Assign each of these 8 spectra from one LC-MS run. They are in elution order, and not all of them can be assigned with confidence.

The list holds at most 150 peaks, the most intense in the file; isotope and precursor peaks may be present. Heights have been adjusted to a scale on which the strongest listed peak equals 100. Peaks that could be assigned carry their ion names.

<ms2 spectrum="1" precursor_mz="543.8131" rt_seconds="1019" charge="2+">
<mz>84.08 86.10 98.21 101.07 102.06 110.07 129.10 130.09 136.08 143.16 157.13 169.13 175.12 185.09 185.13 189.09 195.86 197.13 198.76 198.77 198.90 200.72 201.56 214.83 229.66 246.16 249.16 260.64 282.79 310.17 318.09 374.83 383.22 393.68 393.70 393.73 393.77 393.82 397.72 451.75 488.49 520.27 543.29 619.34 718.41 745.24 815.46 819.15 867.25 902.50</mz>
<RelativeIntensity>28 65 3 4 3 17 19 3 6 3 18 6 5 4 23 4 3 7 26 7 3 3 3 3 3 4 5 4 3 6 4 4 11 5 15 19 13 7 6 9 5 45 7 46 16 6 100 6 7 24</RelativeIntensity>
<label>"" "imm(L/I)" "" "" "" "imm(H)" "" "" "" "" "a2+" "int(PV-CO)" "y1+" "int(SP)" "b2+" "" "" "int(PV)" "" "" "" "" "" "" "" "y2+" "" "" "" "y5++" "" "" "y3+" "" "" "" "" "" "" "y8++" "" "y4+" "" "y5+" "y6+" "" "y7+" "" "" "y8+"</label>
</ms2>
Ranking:
1. LASPVVHHAR	99%

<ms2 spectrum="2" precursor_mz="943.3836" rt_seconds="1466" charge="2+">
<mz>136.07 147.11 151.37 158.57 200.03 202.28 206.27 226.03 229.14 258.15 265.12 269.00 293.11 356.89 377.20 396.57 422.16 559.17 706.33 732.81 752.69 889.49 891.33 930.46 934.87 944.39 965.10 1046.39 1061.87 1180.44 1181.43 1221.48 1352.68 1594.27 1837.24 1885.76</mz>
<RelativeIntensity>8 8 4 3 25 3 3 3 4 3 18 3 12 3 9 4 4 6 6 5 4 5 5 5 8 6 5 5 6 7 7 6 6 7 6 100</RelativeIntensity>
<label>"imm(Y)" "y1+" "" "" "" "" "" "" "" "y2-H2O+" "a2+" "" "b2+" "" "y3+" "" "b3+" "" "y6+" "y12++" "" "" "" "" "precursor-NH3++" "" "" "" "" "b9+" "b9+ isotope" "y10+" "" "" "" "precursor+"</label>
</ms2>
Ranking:
1. YEEDKNTYDEAETEK with a sodium ion in place of a proton (+21.982 Da) (unlocalised)	40%
2. another sequence or form	60%

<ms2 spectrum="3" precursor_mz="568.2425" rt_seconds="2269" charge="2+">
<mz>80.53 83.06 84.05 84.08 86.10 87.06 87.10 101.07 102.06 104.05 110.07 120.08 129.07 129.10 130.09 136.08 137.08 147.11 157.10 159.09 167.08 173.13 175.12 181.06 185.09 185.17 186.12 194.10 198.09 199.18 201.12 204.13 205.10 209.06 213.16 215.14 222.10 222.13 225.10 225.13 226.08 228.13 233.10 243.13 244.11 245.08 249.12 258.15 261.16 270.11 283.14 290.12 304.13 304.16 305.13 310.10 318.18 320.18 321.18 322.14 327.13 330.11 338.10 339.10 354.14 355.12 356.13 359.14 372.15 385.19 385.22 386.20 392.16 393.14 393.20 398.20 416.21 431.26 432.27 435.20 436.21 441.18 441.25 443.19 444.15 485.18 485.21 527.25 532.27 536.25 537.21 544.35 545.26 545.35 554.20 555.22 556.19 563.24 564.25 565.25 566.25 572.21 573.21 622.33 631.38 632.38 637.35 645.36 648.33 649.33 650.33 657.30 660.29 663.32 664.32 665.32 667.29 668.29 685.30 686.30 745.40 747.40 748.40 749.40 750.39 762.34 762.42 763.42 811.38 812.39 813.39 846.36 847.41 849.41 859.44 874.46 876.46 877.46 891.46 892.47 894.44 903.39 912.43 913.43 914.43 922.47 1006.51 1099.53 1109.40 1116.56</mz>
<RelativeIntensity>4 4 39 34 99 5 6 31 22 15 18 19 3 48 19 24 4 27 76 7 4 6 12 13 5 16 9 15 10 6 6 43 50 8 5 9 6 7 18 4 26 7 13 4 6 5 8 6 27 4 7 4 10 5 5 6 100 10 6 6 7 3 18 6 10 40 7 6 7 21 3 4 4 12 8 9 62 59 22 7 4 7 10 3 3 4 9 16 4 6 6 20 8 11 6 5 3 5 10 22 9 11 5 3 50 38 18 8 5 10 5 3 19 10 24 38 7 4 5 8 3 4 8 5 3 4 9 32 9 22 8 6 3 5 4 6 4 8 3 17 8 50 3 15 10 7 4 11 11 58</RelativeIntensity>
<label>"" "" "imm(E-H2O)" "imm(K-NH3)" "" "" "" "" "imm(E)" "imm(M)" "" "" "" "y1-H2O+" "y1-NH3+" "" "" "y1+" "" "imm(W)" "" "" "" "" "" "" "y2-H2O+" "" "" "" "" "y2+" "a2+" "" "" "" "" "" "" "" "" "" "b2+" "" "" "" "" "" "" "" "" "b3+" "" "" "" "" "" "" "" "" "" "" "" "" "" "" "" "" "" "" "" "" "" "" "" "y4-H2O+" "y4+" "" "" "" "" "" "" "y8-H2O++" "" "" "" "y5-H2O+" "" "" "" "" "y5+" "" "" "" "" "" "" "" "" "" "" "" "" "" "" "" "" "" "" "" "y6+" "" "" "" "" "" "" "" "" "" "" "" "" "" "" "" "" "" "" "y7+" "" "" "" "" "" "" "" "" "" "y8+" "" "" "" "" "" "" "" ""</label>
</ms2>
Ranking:
1. TMGWDEPN[+0.9840]GK	98%

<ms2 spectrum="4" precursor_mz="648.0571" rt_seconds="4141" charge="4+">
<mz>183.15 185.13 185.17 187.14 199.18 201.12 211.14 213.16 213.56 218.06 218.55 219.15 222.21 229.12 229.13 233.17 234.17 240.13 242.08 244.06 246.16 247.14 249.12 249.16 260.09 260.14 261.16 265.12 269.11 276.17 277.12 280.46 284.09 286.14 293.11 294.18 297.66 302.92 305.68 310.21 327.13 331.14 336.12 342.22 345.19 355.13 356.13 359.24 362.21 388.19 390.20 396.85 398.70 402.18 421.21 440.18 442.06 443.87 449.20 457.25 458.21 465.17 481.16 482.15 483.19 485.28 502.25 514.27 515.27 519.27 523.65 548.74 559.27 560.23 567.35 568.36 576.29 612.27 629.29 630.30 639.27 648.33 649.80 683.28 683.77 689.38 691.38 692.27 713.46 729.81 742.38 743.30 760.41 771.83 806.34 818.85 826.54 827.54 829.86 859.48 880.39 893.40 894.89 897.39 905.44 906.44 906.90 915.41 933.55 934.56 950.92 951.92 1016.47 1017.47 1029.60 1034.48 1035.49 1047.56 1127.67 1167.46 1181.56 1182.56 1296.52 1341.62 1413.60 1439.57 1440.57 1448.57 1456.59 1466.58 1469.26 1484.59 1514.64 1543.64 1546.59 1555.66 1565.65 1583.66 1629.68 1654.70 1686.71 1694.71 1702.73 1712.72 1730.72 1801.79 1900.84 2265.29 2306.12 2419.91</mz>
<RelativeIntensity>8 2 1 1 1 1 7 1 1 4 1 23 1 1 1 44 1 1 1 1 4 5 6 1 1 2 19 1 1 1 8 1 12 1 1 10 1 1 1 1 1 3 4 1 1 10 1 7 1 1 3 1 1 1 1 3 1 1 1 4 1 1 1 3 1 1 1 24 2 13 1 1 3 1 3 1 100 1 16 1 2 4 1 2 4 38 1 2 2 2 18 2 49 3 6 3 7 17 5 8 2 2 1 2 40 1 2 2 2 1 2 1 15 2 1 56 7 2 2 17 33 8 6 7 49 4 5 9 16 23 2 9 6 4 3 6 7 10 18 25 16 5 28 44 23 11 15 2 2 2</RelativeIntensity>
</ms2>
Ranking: unassigned

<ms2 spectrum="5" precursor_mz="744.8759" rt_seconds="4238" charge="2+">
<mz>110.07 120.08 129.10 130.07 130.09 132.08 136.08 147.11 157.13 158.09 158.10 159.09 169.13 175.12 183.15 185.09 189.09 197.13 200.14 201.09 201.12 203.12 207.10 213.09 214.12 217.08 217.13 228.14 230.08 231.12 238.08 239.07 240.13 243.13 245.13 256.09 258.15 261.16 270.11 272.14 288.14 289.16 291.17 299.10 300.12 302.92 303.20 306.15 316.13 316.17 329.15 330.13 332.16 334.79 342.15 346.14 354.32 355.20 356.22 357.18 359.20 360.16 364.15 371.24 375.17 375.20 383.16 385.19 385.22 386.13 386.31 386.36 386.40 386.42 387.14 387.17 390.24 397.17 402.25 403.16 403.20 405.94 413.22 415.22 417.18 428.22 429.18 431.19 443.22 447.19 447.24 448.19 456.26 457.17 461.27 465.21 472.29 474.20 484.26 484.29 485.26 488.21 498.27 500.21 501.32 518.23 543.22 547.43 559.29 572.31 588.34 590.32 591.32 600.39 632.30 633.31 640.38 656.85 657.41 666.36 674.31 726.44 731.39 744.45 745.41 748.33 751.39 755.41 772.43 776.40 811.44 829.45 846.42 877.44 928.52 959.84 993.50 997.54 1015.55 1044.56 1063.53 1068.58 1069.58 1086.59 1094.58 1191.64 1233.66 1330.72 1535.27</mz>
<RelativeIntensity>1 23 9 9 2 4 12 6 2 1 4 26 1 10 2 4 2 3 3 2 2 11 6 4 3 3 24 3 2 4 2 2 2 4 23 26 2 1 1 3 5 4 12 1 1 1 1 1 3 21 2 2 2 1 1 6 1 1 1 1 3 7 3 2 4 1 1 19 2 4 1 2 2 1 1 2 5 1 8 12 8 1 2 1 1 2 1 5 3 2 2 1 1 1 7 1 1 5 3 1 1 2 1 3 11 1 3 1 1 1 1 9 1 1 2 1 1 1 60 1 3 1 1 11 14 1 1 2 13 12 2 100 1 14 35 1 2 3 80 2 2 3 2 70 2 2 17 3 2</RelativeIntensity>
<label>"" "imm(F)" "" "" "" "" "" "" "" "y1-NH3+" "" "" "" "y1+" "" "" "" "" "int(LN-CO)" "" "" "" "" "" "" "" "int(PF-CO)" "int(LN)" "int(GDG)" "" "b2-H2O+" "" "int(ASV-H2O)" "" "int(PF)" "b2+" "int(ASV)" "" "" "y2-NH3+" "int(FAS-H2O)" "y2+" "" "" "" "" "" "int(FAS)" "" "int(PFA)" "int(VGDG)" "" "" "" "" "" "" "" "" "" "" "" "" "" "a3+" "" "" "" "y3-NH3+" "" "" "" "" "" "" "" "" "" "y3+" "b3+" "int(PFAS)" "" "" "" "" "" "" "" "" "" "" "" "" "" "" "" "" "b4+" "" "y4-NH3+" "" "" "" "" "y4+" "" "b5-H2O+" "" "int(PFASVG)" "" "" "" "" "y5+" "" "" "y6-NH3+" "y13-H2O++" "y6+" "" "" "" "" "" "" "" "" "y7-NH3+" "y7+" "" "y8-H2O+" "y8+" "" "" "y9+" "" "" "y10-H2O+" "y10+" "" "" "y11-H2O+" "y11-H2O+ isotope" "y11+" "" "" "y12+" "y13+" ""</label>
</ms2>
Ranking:
1. [+43.0058]-DPFASVGDGVVLNR	85%
2. another sequence or form	15%

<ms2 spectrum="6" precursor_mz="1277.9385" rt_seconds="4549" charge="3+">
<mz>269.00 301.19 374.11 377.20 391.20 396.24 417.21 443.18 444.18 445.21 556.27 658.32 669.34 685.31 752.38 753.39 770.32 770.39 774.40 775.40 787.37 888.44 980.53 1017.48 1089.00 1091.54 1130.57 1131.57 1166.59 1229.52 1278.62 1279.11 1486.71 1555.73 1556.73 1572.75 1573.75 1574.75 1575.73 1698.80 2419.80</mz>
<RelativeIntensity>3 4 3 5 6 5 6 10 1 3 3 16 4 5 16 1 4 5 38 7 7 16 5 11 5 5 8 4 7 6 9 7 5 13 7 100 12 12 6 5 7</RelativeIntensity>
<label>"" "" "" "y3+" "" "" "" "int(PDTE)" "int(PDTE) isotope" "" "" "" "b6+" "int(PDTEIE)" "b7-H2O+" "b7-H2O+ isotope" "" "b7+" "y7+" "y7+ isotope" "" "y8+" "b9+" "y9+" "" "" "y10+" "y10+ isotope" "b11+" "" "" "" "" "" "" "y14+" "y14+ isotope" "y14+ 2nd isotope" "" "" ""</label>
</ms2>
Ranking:
1. EPISLETPIGEEEDSSLGDFIPDTEIENPSNVTEK with an M+1 precursor	90%

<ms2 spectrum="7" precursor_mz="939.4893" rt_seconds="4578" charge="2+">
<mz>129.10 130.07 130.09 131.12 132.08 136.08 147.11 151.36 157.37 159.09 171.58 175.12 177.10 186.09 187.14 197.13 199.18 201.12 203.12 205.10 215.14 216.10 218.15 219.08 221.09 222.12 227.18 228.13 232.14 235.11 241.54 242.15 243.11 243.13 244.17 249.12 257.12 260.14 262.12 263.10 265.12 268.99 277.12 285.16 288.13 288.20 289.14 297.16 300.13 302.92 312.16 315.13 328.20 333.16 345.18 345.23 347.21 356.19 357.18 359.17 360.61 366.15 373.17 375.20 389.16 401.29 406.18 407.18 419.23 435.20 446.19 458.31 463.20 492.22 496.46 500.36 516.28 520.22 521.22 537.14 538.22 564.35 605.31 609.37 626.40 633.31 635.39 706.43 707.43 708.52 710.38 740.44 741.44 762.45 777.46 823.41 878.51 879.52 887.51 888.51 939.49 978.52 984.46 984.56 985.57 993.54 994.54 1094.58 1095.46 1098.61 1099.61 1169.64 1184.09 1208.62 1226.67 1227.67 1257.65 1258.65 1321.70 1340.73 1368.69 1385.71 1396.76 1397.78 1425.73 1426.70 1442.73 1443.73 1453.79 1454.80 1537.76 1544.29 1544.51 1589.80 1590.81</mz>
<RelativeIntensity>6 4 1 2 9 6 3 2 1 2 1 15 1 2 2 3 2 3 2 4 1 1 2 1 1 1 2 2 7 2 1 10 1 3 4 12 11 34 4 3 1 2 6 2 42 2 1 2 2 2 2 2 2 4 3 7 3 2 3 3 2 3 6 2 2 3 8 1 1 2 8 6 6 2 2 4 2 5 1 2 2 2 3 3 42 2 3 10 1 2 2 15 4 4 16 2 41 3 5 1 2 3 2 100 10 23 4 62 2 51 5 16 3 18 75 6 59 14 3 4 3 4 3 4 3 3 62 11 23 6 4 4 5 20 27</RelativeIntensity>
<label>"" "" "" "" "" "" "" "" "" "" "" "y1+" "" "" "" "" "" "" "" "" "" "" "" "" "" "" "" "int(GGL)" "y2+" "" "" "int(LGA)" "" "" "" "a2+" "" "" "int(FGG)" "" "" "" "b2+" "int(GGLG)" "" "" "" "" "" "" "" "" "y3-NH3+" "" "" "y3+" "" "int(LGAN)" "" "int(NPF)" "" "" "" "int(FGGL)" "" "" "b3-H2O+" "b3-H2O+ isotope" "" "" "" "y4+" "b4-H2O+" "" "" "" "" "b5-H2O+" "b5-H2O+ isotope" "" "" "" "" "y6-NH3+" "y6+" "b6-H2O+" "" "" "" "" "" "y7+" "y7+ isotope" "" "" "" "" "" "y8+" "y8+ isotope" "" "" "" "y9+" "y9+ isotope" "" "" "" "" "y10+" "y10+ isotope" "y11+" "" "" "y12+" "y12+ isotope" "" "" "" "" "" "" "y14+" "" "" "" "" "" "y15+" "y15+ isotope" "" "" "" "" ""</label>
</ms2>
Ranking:
1. EFFGGLGANPFNPALLGR with an M+1 precursor	99%

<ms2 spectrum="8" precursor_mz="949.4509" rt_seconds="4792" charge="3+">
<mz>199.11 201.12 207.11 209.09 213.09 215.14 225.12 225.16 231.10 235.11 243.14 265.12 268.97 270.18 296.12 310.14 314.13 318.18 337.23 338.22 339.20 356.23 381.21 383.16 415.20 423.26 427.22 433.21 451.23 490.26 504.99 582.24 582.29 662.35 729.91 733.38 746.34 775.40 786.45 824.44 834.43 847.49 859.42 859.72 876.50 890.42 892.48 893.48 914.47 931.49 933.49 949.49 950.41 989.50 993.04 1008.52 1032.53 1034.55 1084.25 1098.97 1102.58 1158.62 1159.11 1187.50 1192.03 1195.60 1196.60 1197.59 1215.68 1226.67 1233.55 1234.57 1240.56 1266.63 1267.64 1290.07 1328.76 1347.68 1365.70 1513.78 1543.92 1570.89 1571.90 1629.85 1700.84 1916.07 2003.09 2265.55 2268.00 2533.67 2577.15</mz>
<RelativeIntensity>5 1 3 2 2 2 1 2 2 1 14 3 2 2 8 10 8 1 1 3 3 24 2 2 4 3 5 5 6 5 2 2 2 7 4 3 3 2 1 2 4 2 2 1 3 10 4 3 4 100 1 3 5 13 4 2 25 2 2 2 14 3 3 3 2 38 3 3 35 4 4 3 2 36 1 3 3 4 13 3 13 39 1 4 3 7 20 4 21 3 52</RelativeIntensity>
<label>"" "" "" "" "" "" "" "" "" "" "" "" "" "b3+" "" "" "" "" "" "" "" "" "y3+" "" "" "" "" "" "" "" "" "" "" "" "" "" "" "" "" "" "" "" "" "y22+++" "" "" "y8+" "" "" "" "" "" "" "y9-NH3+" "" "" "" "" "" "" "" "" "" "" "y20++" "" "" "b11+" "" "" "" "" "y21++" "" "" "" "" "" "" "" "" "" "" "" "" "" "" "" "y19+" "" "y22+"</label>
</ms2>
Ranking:
1. GLVPPDPFSTWEEYEANPTLAEAYK plus a sodium ion in place of a proton (+21.982 Da), site not determined	35%
2. another sequence or form	65%

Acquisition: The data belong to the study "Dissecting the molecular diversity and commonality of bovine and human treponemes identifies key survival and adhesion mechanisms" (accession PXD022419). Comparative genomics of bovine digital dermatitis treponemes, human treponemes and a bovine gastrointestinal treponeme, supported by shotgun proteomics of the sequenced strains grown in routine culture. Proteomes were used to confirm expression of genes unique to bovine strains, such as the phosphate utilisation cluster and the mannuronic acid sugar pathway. Experimental condition: organism: Treponema phagedenis; material: cell pellet. The peptides come from proteins digested with trypsin. Instrument | Q Exactive.